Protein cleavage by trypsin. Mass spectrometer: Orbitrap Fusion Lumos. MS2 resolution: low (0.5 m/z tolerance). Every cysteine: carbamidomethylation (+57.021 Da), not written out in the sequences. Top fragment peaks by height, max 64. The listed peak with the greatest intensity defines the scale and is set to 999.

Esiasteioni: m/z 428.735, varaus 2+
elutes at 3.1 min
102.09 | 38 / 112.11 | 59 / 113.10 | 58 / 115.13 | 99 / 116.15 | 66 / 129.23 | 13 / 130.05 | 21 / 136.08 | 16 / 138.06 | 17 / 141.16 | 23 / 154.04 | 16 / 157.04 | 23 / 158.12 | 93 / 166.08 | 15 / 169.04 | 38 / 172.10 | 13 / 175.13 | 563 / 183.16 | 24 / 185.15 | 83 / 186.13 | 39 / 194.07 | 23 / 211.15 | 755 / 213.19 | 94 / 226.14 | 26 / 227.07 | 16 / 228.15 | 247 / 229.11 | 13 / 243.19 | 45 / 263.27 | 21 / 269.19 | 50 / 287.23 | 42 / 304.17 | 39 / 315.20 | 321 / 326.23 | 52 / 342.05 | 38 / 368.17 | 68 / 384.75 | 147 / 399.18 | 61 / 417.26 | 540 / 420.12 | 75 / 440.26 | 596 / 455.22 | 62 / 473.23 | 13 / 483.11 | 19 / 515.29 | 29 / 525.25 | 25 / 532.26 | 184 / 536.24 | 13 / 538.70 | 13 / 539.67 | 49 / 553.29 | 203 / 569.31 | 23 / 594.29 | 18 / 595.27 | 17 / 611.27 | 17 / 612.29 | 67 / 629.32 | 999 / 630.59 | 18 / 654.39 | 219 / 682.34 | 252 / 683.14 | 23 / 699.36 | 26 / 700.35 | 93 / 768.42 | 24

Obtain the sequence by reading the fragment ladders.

The 2+ precursor ion, m/z 428.735, has neutral mass 855.455 Da.

In the y series, reading runs from the C-terminus and begins at water plus a proton (19.018):
y1 175.13: +156.11 = R
y2 304.17: +129.04 = E
y3 417.26: +113.09 = L/I
y4 532.26: +115.00 = D
y5 629.32: +97.06 = P
Mass difference, last y ion to MH+: 227.14 = maybe A + R, or K/Q + V, or L/I + N; order not shown

Beginning at a proton (1.007), read the b ions from the N-terminus:
b2 228.15: +227.14 = maybe A + R, or K/Q + V, or L/I + N; order not shown
b4 440.26: +212.11 = maybe D + P, or L/I + V; order not shown
b5 553.29: +113.03 = L/I
b6 682.34: +129.05 = E
Mass difference, last b ion to MH+ minus H2O: 156.11 = R

What the steps support is [227.14 Da]PDLER; they leave the rest open. Each L may be isoleucine.

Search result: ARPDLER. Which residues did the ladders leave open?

AR weighs 227.138, for the gap of 227.14.
Calculated mass 855.456 Da; observed 855.455 Da.

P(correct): 98%
Annotated peaks:
y1 175.13
y2 304.17
y3 417.26
y4 532.26
y5 629.32
y5^2+ 315.20
b2 228.15
b4 440.26
b5 553.29
b6 682.34
y1-H2O 157.04
y1-NH3 158.12
y2-NH3 287.23
y3-H2O 399.18
y4-NH3 515.29
y5-NH3 612.29
y6-NH3 768.42
b2-NH3 211.15
a6 654.39
b6 isotope 683.14